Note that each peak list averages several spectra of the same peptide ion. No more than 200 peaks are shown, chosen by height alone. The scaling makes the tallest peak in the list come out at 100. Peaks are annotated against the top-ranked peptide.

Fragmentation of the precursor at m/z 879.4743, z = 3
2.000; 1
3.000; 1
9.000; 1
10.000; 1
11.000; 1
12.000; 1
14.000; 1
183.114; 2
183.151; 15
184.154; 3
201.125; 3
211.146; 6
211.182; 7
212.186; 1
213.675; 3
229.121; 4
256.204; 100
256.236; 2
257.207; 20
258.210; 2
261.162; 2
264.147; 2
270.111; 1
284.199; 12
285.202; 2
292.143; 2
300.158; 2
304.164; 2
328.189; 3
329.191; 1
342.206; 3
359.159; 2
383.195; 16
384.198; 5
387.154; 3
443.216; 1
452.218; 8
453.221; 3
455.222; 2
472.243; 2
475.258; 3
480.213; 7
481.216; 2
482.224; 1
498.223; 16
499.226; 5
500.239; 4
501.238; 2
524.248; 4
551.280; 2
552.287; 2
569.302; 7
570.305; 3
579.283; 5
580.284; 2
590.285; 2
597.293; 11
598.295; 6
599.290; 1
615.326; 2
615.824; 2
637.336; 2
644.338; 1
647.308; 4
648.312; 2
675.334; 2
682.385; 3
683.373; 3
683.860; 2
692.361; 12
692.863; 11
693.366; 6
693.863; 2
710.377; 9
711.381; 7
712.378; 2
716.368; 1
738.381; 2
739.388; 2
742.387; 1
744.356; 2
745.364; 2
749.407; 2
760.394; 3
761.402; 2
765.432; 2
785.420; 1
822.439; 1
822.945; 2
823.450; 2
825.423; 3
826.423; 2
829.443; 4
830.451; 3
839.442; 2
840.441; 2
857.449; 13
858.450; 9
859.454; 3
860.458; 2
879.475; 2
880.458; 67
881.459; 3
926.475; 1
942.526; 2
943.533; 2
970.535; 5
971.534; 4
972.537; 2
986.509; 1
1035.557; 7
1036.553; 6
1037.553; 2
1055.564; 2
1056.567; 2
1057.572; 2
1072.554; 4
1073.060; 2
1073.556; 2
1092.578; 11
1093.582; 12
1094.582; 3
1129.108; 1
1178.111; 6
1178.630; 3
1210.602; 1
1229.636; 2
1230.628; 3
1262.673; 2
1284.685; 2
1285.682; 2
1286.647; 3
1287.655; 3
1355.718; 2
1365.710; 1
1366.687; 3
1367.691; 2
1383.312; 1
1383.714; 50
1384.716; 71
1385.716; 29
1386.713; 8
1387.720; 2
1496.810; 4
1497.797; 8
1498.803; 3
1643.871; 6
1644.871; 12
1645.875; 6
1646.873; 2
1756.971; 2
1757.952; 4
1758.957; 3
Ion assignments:
304.164,y2 +ER
524.248,y4 +GY
637.336,y5 +L
738.381,y6 +T
825.423,y7 +S
1035.557,y9 +PL
1092.578,y10 +G
1229.636,y11 +H
615.326,y11^2
1286.647,y12 +G
1383.714,y13 +P
692.361,y13^2
1496.810,y14 +I
1643.871,y15 +F
822.439,y15^2
1756.971,y16 +I
284.199,b2 +(cam)-LL
1365.710,y13-H2O
1366.687,y13-NH3
256.204,a2
879.475,precursor^3
292.143,int PGH
328.189,int DVI
383.195,int PLGD
387.154,int GDDV
443.216,int DDVI
475.258,int DVIF
498.223,int PLGDD
597.293,int PLGDDV
257.207,a2 M+1
258.210,a2 M+2
285.202,b2 M+1
329.191,int DVI M+1
384.198,int PLGD M+1
499.226,int PLGDD M+1
598.295,int PLGDDV M+1
599.290,int PLGDDV M+2
615.824,y11^2 M+1
692.863,y13^2 M+1
693.366,y13^2 M+2
693.863,y13^2 M+3
739.388,y6 M+1
822.945,y15^2 M+1
823.450,y15^2 M+2
826.423,y7 M+1
1036.553,y9 M+1
1037.553,y9 M+2
1093.582,y10 M+1
1094.582,y10 M+2
1230.628,y11 M+1
1287.655,y12 M+1
1367.691,y13-NH3 M+1
1384.716,y13 M+1
1385.716,y13 M+2
1386.713,y13 M+3
1644.871,y15 M+1
1645.875,y15 M+2
1646.873,y15 M+3
1757.952,y16 M+1
1758.957,y16 M+2
Leading candidate: (cam)-LLPLGDDVIFIPGHGPLSTLGYER [98%]
Protein's organism: Escherichia coli

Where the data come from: organism=Escherichia coli. Fragmentation | HCD.